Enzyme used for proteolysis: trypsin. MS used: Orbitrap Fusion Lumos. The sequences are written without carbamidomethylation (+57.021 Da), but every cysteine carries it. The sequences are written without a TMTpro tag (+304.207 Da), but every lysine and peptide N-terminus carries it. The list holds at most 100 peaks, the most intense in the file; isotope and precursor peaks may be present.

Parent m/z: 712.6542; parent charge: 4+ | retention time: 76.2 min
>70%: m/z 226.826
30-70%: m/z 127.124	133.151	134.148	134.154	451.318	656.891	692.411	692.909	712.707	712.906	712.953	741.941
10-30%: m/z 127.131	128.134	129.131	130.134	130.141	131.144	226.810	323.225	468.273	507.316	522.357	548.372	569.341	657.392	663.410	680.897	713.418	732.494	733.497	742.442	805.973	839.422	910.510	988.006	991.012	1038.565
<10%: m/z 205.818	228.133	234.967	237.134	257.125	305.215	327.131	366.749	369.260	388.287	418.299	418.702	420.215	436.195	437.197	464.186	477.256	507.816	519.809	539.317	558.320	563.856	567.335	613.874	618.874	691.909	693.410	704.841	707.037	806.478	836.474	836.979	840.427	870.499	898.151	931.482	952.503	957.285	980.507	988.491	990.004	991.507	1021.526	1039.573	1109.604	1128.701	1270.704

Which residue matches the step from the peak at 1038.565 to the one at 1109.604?
That is a gap of 71.039, so it matches alanine (A) (residue mass 71.037).

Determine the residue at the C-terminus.
Arginine (R)

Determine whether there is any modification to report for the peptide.
No, there is none to report.

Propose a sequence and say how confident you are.
1. KFEIADAVQQAGATELVVHGR [99%]

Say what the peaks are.
127.12 is tag reporter; 127.13 is tag reporter; 128.13 is tag reporter; 129.13 is tag reporter; 130.13 is tag reporter; 130.14 is tag reporter; 131.14 is tag reporter; 133.15 is tag reporter; 134.15 is tag reporter; 134.15 is tag reporter; 257.13 is internal QAG; 305.22 is cleaved tag; 369.26 is b1++; 507.32 is b3++; 507.82 is b3++ isotope; 563.86 is b4++; 567.34 is y5; 656.89 is b6++; 657.39 is b6++ isotope; 692.41 is b7++; 692.91 is b7++ isotope; 693.41 is b7++ 2nd isotope; 741.94 is b8++; 742.44 is b8++ isotope; 805.97 is b9++; 806.48 is b9++ isotope; 910.51 is y8; 1038.57 is y10; 1039.57 is y10 isotope; 1109.60 is y11

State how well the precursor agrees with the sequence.
The m/z calculates to 712.6548, so the error is -0.8 ppm.